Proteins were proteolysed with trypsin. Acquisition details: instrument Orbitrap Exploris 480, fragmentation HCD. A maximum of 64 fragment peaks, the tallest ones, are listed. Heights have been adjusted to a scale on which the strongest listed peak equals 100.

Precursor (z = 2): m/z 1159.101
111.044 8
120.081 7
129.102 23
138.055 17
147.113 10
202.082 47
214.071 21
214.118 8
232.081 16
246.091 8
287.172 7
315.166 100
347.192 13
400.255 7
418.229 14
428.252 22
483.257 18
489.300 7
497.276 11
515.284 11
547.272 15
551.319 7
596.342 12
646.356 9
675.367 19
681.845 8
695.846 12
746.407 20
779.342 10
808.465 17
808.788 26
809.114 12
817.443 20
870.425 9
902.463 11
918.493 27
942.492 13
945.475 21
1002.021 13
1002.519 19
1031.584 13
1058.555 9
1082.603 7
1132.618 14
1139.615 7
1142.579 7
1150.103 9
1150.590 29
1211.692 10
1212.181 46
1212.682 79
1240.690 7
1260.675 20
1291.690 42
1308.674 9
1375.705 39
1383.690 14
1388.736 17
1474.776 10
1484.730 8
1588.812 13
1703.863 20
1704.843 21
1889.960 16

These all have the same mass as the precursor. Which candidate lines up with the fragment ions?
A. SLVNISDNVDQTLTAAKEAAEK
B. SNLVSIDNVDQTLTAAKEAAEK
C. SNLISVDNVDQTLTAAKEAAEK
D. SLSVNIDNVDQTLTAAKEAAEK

Option C.

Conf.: 0.99
Peak labels: 129.102 y1-18, 147.113 y1, 202.082 b2, 214.118 int NV, 287.172 a3, 315.166 b3, 347.192 y3, 400.255 a4, 418.229 y4, 428.252 b4, 497.276 b5-18, 515.284 b5, 547.272 y5, 596.342 b6-18, 675.367 y6, 746.407 y7, 817.443 y8, 918.493 y9, 942.492 b9, 945.475 y18^2, 1002.021 y19^2, 1002.519 y19^2+i, 1031.584 y10, 1058.555 y20^2, 1132.618 y11, 1150.103 precursor-18^2, 1150.590 precursor-17^2, 1260.675 y12, 1375.705 y13, 1474.776 y14, 1588.812 y15, 1703.863 y16, 1889.960 y18